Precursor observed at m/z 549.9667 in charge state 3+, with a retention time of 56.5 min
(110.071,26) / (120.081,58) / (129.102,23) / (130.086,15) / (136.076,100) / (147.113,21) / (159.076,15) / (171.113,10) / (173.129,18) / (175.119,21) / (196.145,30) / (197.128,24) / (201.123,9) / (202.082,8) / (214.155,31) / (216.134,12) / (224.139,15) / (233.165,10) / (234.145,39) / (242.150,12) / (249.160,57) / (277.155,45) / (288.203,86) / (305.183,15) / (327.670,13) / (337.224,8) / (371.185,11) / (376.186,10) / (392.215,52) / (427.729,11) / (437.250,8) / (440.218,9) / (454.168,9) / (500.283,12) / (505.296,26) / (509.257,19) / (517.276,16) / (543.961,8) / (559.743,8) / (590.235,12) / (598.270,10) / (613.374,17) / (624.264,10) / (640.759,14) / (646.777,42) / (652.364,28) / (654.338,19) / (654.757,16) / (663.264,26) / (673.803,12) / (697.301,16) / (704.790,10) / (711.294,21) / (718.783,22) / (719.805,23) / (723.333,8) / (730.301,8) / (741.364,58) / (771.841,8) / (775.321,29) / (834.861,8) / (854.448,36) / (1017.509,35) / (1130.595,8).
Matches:
1) QLIYLYLSHNDIR	almost certain, 99%
PTMs: none
Molecular formula: C76H118N20O21
Calculated monoisotopic mass: 1646.8780 Da
Error: +0.1 ppm
Matched intensity: 41%
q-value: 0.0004
Organism: Homo sapiens
Order not shown by the fragments: Q1-L2, I3-Y4, N10-D11
Fragment annotation:
110.071  imm(H)
136.076  imm(Y)
175.119  y1
214.155  a2
224.139  b2-H2O
242.150  b2
288.203  y2
327.670  y5++
337.224  b3-H2O
371.185  y6++
427.729  y7++
440.218  int. YLY
454.168  int. SHND
500.283  b4-H2O
509.257  y8++
517.276  y4
543.961  precursor-H2O+++
613.374  b5-H2O
654.338  y5
741.364  y6
854.448  y7
1017.509  y8
1130.595  y9

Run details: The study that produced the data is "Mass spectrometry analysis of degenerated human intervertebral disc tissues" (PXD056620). Derived from Homo sapiens. The digesting enzyme was trypsin. Spectra were recorded on Q Exactive HF using HCD fragmentation.